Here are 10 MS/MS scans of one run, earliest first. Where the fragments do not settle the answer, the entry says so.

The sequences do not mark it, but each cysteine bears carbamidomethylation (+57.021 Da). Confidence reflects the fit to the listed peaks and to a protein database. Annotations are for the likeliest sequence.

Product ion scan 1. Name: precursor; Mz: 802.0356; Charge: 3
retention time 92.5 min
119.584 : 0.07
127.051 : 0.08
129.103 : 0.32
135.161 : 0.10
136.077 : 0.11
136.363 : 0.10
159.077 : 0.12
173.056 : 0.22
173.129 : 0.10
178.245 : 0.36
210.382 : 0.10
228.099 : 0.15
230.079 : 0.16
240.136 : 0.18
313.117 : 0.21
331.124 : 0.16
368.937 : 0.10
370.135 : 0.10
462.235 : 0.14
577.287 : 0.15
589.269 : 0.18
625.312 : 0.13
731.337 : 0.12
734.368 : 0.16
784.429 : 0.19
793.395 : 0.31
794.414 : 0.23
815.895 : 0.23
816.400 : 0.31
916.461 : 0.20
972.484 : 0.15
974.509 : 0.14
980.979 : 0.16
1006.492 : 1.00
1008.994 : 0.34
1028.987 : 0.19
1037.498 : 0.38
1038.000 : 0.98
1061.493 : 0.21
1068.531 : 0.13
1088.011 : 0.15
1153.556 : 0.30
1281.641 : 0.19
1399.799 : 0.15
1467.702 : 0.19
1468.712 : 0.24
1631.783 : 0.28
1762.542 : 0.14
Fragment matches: 1006.492 -> y8, 1037.498 -> y18(2+), 1008.994 -> y17(2+), 129.103 -> y1-H2O, 816.400 -> y13(2+) 13C, 1153.556 -> y9, 1468.712 -> y12 13C, 794.414 -> y6, 815.895 -> y13(2+), 173.056 -> b2, 313.117 -> b4-H2O, 1028.987 -> y18-NH3(2+), 1281.641 -> y10, 1467.702 -> y12, 331.124 -> b4, 734.368 -> y12(2+), 230.079 -> b3, 577.287 -> y9(2+), 1088.011 -> y19(2+), 462.235 -> internal-GEKF, 159.077 -> internal-GT, 731.337 -> internal-PDENFK, 136.077 -> imm Y, 370.135 -> b5-H2O
Best candidate: GN[Deamidated]GTGGESIYGEKFPDENFKEK
ID confidence: 85%
Mods: deamidation on N2 | Residues the ladder does not order: G1-N2, G6-I9, G11-E12, P15-D16, E17-K22

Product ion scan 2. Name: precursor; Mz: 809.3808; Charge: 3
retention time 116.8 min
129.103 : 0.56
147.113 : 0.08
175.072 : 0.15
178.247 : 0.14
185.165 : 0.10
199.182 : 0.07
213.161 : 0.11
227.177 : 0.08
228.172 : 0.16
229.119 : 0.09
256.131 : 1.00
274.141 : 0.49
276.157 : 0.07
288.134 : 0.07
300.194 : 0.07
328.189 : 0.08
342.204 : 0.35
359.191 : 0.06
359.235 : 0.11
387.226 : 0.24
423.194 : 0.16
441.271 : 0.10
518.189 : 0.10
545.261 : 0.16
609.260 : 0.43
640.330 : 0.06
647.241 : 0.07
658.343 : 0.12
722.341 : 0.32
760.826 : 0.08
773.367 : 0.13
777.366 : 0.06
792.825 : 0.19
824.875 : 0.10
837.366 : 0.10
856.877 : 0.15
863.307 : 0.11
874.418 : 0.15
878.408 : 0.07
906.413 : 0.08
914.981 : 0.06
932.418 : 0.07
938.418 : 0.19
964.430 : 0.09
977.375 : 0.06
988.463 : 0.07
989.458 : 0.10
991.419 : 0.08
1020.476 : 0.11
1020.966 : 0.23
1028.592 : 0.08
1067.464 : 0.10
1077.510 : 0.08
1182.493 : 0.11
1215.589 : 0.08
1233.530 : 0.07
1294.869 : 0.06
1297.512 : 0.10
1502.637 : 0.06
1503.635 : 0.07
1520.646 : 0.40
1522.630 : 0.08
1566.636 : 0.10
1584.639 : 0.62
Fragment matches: 256.131 -> b3-H2O, 1584.639 -> y13, 129.103 -> y1-H2O, 274.141 -> b3, 609.260 -> y5, 1520.646 -> y13-CH4SO, 342.204 -> internal-ILD, 722.341 -> y6, 387.226 -> b4, 792.825 -> y13(2+), 938.418 -> y8, 423.194 -> y3, 545.261 -> y5-CH4SO, 228.172 -> internal-VK, 874.418 -> y8-CH4SO, 175.072 -> b2, 856.877 -> y14(2+), 773.367 -> y7-CH4SO, 658.343 -> y6-CH4SO, 1020.476 -> y17(2+), 1182.493 -> y10, 213.161 -> internal-VI, 185.165 -> internal-VI-CO, 824.875 -> y14-CH4SO(2+), 837.366 -> y7, 1067.464 -> y9, 441.271 -> internal-VILD, 1297.512 -> y11, 518.189 -> internal-PW[Trp->Kynurenin]DD, 1566.636 -> y13-H2O, 229.119 -> internal-LD, 906.413 -> y15(2+), 147.113 -> y1, 328.189 -> internal-LDV, 227.177 -> internal-IL, 760.826 -> y13-CH4SO(2+), 988.463 -> y17-CH4SO(2+), 199.182 -> internal-IL-CO, 300.194 -> internal-SVI, 288.134 -> internal-PW[Trp->Kynurenin], 276.157 -> y2
Best candidate: SSVILDVKPW[Trp->Kynurenin]DDETDLGEM[Oxidation]EK
ID confidence: 90%
Mods: oxidation to kynurenine on W10 and oxidation on M19 | Residues the ladder does not order: L5-D6, P9-W10, G17-E18

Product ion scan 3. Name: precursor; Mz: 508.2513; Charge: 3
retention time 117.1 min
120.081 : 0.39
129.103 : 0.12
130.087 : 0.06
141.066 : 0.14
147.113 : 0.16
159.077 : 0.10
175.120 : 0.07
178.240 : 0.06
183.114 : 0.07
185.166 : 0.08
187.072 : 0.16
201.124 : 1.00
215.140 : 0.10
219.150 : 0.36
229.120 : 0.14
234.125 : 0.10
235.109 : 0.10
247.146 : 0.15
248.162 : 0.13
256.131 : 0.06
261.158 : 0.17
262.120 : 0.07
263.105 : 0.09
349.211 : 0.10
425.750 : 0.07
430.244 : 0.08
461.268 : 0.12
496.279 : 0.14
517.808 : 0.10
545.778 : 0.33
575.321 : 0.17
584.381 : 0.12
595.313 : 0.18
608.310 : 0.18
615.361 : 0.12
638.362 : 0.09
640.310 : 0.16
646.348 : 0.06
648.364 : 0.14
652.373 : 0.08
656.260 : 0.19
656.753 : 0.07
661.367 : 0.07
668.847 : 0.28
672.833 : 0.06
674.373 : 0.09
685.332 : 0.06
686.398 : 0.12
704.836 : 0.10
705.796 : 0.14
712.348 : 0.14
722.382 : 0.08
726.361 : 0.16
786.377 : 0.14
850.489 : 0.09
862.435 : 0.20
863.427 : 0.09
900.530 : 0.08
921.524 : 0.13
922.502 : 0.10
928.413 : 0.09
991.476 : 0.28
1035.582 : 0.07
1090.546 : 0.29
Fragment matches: 120.081 -> imm F, 545.778 -> y10(2+), 1090.546 -> y10, 668.847 -> y12(2+), 991.476 -> y9, 595.313 -> y11(2+), 726.361 -> y13(2+), 187.072 -> b2, 147.113 -> y1, 496.279 -> y4, 248.162 -> y2, 129.103 -> y1-H2O, 349.211 -> y3, 159.077 -> a2, 928.413 -> b9, 652.373 -> y6, 130.087 -> y1-NH3
Best candidate: ADFVVESTGVFTTK and a sodium ion in place of a proton (+21.982 Da), position not fixed by the fragments
ID confidence: 90%

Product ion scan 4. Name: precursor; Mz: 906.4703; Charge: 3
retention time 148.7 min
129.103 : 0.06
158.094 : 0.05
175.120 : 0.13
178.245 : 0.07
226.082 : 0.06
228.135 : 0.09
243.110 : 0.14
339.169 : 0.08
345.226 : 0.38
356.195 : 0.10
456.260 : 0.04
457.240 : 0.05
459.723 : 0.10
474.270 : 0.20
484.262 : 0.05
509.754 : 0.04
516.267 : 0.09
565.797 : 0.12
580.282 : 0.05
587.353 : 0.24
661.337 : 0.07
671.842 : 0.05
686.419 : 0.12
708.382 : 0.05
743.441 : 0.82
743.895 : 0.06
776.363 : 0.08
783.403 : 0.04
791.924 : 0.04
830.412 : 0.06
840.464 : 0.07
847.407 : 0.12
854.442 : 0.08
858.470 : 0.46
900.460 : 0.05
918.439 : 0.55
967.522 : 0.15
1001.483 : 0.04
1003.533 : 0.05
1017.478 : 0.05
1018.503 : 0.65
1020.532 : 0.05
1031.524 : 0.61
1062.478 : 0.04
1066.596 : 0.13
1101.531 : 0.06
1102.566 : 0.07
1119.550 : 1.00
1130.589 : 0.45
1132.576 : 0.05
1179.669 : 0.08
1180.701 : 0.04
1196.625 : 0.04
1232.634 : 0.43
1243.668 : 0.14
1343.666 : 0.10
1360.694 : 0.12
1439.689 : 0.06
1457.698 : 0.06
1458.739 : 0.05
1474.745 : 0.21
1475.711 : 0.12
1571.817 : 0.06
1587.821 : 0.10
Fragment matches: 1119.550 -> y10, 743.441 -> y7, 1018.503 -> y9, 1031.524 -> b10, 918.439 -> b9, 858.470 -> y8, 1130.589 -> b11, 1232.634 -> y11, 345.226 -> y3, 587.353 -> y5, 1474.745 -> y13, 474.270 -> y4, 967.522 -> b10-CH4SO, 1243.668 -> b12, 243.110 -> internal-NQ, 1066.596 -> b11-CH4SO, 175.120 -> y1, 1360.694 -> y12, 847.407 -> b8, 565.797 -> b11(2+), 686.419 -> y6, 1587.821 -> y14, 459.723 -> b9(2+), 1343.666 -> y12-NH3, 356.195 -> internal-LNQ, 228.135 -> internal-LN, 516.267 -> b10(2+), 776.363 -> b7, 854.442 -> b9-CH4SO, 840.464 -> y8-H2O, 661.337 -> b6, 1457.698 -> y13-NH3, 1101.531 -> y10-H2O, 1020.532 -> y19-NH3(2+), 158.094 -> y1-NH3, 1003.533 -> a10, 457.240 -> y4-NH3, 671.842 -> y12-H2O(2+), 1001.483 -> y9-NH3, 783.403 -> b8-CH4SO, 456.260 -> y4-H2O, 509.754 -> y9(2+)
Best candidate: KQSGM[Oxidation]IDAALVLNQLTCN[Deamidated]GVLEGIR
ID confidence: 99%
Mods: oxidation on M5 and deamidation on N18 | Residues the ladder does not order: K1-I6, G23-I24

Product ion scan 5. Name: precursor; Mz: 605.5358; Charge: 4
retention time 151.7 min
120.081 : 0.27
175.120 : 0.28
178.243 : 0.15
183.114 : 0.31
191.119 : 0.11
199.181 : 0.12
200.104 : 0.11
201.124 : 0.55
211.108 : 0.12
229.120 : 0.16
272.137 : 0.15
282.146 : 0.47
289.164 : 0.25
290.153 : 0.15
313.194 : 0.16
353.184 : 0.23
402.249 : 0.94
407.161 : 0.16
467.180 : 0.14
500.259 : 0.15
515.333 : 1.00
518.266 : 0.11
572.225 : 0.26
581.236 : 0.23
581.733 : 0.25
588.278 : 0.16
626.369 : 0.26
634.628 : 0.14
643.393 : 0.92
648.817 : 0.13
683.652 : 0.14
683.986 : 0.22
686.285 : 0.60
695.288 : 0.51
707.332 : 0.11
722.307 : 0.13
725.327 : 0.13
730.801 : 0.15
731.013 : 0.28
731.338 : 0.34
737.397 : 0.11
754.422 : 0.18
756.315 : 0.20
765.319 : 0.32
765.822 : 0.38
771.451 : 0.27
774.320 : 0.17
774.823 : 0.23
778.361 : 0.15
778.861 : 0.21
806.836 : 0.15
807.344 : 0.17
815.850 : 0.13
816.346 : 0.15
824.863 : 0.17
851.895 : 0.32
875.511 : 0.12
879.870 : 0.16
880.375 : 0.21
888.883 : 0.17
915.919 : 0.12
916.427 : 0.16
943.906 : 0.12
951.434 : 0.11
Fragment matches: 515.333 -> y4, 402.249 -> y3, 643.393 -> y5, 201.124 -> a2, 282.146 -> b3-H2O, 851.895 -> y15(2+), 175.120 -> y1, 120.081 -> imm F, 771.451 -> y6, 626.369 -> y5-NH3, 289.164 -> y2, 353.184 -> b4-H2O, 778.861 -> y14(2+) 13C, 754.422 -> y6-NH3, 916.427 -> y16(2+) 13C, 229.120 -> b2, 272.137 -> y2-NH3, 500.259 -> b5-H2O, 290.153 -> internal-AAF, 778.361 -> y14(2+), 915.919 -> y16(2+), 211.108 -> b2-H2O, 518.266 -> b5, 200.104 -> internal-AQ
Best candidate: EVAAFAQFGSDLDASTQQLLNR with a calcium ion in place of two protons (+37.947 Da) (unlocalised)
ID confidence: 90%
Source protein: ATP synthase subunit alpha, mitochondrial (atp-1, Q9XXK1) | Protein's organism: Caenorhabditis elegans

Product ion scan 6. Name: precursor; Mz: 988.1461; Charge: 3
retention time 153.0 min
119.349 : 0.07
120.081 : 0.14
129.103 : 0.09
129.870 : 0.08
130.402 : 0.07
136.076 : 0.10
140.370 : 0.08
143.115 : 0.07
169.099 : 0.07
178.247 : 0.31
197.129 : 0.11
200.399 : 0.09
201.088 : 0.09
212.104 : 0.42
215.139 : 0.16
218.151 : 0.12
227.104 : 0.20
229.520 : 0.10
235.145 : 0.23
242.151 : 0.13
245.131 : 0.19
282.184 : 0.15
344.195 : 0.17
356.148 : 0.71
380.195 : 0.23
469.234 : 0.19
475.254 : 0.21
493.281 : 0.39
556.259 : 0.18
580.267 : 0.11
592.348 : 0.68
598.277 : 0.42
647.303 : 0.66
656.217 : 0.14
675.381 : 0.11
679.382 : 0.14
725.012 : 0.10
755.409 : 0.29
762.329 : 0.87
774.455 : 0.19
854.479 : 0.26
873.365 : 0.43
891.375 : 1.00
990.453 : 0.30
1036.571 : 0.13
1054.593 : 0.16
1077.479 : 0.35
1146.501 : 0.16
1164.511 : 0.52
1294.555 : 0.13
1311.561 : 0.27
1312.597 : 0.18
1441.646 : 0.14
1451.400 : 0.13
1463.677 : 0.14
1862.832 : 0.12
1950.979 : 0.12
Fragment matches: 891.375 -> y8, 762.329 -> y7, 356.148 -> internal-PEE, 592.348 -> internal-PNPALV, 647.303 -> y6, 1164.511 -> y11, 873.365 -> y8-H2O, 598.277 -> internal-PEELE, 212.104 -> internal-PN, 493.281 -> internal-PNPAL, 1077.479 -> y10, 990.453 -> y9, 755.409 -> b7, 1311.561 -> y12, 854.479 -> b8, 380.195 -> internal-PNPA, 235.145 -> a2, 475.254 -> y4, 227.104 -> internal-PE, 245.131 -> b2-H2O, 469.234 -> internal-LPEE, 1146.501 -> y11-H2O, 1054.593 -> b10, 282.184 -> internal-PAL, 120.081 -> imm F, 1036.571 -> b10-H2O, 1294.555 -> y12-NH3, 218.151 -> y2, 197.129 -> internal-VP, 136.076 -> imm Y, 129.103 -> y1-H2O, 201.088 -> internal-EA, 169.099 -> internal-PA
Best candidate: YVPNPALVSLPEELEFSSVEN[Deamidated]GDQEAK
ID confidence: 90%
Mods: deamidation on N21 | Source protein: Glucosidase II subunit alpha (aagr-3, Q20239) | Protein's organism: Caenorhabditis elegans | Residues the ladder does not order: Y1-L7, S9-L10, P11-E15, G22-D23, Q24-E25, A26-K27

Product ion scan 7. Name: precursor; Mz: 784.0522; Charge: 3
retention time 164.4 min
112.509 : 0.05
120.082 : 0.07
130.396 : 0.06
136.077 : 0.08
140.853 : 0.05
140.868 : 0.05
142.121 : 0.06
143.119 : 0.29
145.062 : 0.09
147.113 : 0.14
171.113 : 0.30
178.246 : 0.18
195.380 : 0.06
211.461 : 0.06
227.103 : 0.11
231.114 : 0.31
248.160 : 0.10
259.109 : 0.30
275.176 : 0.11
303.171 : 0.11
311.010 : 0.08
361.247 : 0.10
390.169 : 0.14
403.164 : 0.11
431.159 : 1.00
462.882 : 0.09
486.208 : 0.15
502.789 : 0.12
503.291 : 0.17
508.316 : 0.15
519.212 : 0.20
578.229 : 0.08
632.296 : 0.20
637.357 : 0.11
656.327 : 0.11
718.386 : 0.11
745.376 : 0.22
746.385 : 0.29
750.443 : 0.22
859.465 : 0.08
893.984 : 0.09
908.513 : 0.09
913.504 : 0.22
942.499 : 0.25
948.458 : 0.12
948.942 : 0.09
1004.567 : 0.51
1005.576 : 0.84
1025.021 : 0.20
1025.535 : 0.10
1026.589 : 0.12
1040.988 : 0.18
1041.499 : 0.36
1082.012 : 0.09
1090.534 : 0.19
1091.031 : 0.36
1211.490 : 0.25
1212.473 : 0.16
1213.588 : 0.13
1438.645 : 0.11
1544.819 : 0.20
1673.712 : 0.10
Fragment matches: 1041.499 -> y18(2+) 13C, 1091.031 -> y19(2+) 13C, 171.113 -> b2, 143.119 -> a2, 1211.490 -> b12, 913.504 -> y7, 750.443 -> y6, 1090.534 -> y19(2+), 1040.988 -> y18(2+), 503.291 -> internal-LEFL, 508.316 -> y4, 147.113 -> y1, 1026.589 -> y8, 637.357 -> y5, 656.327 -> b7, 248.160 -> y2, 361.247 -> y3, 1082.012 -> y19-NH3(2+), 136.077 -> imm Y, 120.082 -> imm F
Best candidate: AVVGEEALSSDDLLYLEFLTK, carrying a calcium ion in place of two protons (+37.947 Da) at an undetermined site
ID confidence: 90%
Source protein: V-type proton ATPase subunit B 1 (vha-12, Q19626) | Protein's organism: Caenorhabditis elegans

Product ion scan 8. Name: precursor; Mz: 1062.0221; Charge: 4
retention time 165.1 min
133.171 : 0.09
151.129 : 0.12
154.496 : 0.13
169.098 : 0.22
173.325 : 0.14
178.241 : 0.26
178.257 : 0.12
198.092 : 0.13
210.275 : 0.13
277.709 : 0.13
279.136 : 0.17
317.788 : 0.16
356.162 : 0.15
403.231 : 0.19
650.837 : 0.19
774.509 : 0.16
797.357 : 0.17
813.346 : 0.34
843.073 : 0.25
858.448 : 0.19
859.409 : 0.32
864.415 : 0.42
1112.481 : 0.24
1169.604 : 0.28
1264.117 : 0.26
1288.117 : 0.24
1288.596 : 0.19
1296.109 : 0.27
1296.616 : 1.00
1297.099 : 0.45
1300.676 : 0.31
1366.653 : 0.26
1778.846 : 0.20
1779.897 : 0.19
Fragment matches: 1296.616 -> y23(2+) 13C, 864.415 -> y23(3+), 1300.676 -> b12, 1169.604 -> b11, 1296.109 -> y23(2+), 1366.653 -> y12, 1264.117 -> y23-CH4SO(2+), 1778.846 -> y16, 403.231 -> y4
Best candidate: LLGDPNLEFVAMPALAPPEVQM[Oxidation]DPAMIAEYEKDLDNAAK isolated at M+2
ID confidence: 35%
Other possibilities: LLGDPNLEFVAMPALAPPEVQMDPAM[Oxidation]IAEYEKDLDNAAK isolated at M+2 (confidence 10%)
Same sequence; the site is what is uncertain.

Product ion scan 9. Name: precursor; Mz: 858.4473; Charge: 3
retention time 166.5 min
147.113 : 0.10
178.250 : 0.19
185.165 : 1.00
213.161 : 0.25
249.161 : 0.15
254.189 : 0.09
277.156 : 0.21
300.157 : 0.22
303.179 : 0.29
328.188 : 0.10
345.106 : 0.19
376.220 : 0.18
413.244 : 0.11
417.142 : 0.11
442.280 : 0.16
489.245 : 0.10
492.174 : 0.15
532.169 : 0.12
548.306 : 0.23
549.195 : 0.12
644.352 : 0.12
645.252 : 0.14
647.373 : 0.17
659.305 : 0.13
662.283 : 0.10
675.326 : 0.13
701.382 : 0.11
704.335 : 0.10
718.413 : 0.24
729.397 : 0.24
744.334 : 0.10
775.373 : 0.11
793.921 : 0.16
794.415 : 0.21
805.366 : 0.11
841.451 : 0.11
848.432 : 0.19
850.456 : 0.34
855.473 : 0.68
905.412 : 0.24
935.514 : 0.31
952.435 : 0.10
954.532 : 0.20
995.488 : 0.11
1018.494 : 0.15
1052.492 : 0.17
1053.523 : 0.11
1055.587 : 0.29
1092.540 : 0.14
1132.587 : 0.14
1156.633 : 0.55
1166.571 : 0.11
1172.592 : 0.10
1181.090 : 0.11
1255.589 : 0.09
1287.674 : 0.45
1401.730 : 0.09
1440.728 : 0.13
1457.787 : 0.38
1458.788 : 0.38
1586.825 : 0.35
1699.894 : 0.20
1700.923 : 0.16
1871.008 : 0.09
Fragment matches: 185.165 -> a2, 855.473 -> y8, 1156.633 -> y11, 1287.674 -> y12, 1458.788 -> y14 13C, 1457.787 -> y14, 1586.825 -> y15, 850.456 -> y16(2+), 935.514 -> y18(2+), 1055.587 -> y10, 213.161 -> b2, 729.397 -> y14(2+), 718.413 -> y7, 548.306 -> y5, 300.157 -> internal-IEG, 1699.894 -> y16, 954.532 -> y9, 345.106 -> internal-N[Deamidated]DN, 376.220 -> y3, 647.373 -> y6, 793.921 -> y15(2+), 492.174 -> internal-N[Deamidated]DNF, 644.352 -> y12(2+), 841.451 -> y16-H2O(2+), 1181.090 -> y22(2+), 413.244 -> internal-GIIE, 701.382 -> y7-NH3, 328.188 -> b3, 1172.592 -> y22-NH3(2+), 147.113 -> y1, 704.335 -> b6
Best candidate: VIN[Deamidated]DNFGIIEGLMTTVHAVTATQK
ID confidence: 90%
Other possibilities: VINDN[Deamidated]FGIIEGLMTTVHAVTATQK (confidence 5%)
Same sequence; the site is what is uncertain.
Mods: deamidation on N3 | Residues the ladder does not order: V1-I2, D4-F6, G7-I8, G11-L12, T20-A21, T22-Q23

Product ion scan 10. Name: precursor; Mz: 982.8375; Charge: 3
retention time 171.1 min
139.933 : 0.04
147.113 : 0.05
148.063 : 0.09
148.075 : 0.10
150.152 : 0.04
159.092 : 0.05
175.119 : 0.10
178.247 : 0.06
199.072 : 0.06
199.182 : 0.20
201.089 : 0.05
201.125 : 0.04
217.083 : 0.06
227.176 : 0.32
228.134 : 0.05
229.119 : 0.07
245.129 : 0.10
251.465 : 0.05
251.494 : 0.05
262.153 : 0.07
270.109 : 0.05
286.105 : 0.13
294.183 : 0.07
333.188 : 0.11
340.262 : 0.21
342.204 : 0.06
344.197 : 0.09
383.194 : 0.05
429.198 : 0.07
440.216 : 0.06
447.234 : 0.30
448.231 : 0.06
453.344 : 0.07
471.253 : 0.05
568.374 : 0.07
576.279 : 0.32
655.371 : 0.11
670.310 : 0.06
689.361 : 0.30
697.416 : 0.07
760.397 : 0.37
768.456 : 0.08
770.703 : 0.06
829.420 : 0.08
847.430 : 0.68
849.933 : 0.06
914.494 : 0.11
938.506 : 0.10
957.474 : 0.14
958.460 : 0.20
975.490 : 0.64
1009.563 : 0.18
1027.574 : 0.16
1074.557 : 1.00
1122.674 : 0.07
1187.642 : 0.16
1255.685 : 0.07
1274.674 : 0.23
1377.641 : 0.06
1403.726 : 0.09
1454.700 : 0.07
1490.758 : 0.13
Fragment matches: 1074.557 -> y10, 847.430 -> y8, 975.490 -> y9, 760.397 -> y7, 227.176 -> b2, 576.279 -> y5, 447.234 -> y4, 689.361 -> y6, 1274.674 -> y12, 340.262 -> b3, 199.182 -> a2, 958.460 -> y9-NH3, 1009.563 -> b10-H2O, 1027.574 -> b10, 1187.642 -> y11, 957.474 -> y9-H2O, 1490.758 -> y14, 333.188 -> y3, 245.129 -> y2-NH3, 175.119 -> y1, 1403.726 -> y13, 768.456 -> b7, 829.420 -> y8-H2O, 453.344 -> b4, 1255.685 -> b12, 568.374 -> b5, 262.153 -> y2, 229.119 -> internal-LD, 697.416 -> b6, 429.198 -> internal-LDEA, 199.072 -> internal-ES-H2O, 217.083 -> internal-ES, 342.204 -> internal-LLD, 201.089 -> internal-EA, 228.134 -> internal-VQ, 201.125 -> internal-SI
Best candidate: ILLLDEATSALDAESESIVQSALENASR isolated at M+1
ID confidence: 99%
Mods: none | Source protein: p-GlycoProtein related (pgp-9, G5EG58) | Protein's organism: Caenorhabditis elegans | Residues the ladder does not order: T8-A10, L11-D12, A13-E14

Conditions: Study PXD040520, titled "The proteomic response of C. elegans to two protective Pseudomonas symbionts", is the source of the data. Sample organism: Caenorhabditis elegans. Conditions of this sample: material: whole body; genotype: wild type; treatment: Pseudomonas lurida MYb11; time: 12 h post L4 (young adult); medium: peptone-free medium plates. The proteins had been digested by trypsin. Instrument used: Orbitrap Fusion Lumos. Fragmentation used: HCD.